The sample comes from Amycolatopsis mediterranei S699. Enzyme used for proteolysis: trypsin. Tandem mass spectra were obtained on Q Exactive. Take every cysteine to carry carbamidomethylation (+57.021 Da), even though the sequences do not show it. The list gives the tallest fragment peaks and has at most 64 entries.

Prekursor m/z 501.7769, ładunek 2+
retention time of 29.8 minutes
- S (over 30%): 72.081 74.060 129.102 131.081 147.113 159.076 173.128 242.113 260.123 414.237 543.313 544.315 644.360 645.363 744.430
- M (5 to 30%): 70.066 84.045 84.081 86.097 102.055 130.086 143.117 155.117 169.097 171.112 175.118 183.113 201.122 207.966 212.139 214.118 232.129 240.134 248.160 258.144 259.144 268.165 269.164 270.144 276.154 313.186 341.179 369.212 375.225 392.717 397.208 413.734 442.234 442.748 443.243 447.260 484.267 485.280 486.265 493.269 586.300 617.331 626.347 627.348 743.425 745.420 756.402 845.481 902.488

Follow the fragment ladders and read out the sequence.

Given a precursor m/z of 501.7769 and a charge of 2+, the neutral mass equals 1001.539 Da.

From a start of water plus a proton (19.018), the y ions read from the C-terminal end:
y1 147.113: +128.095 = K
y2 276.154: +129.041 = E
y3 375.225: +99.071 = V
y5 543.313: +168.088 = possibly A + P (order not shown)
y6 644.360: +101.047 = T
y7 743.425: +99.065 = V
From the final y ion to the whole peptide (MH+): 259.12 = possibly K + M (order not shown)

b ladder (N-terminus first), start = proton (1.007):
b2 159.076: +158.069 = possibly A + S, or G + T (order not shown)
b3 260.123: +101.047 = T

These steps get as far as <gap 158.069>TVT<gap 168.088>VEK, leaving the gaps open.

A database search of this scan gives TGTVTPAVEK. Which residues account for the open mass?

158.069 = TG (calculated 158.069)
168.088 = PA (calculated 168.090)
Whole peptide: calculated 1001.539 Da, measured 1001.539.

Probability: 99%
Matched peaks:
imm(P)	70.066
imm(V)	72.081
a1+	74.060
imm(E-H2O)	84.045
imm(K-NH3)	84.081
imm(E)	102.055
y1-H2O+	129.102
y1-NH3+	130.086
a2+	131.081
internal AV-CO	143.117
y1+	147.113
b2+	159.076
internal PA	169.097
internal AV	171.112
internal TV-CO	173.128
internal TV-H2O	183.113
internal TV	201.122
a3+	232.129
b3-H2O+	242.113
y2-H2O+	258.144
b3+	260.123
internal PAV	268.165
internal TPA	270.144
y2+	276.154
b4-H2O+	341.179
internal VTPA	369.212
y3+	375.225
internal PAVE	397.208
y8-H2O++	413.734
y5+	543.313
y6-H2O+	626.347
y6+	644.360
y7+	743.425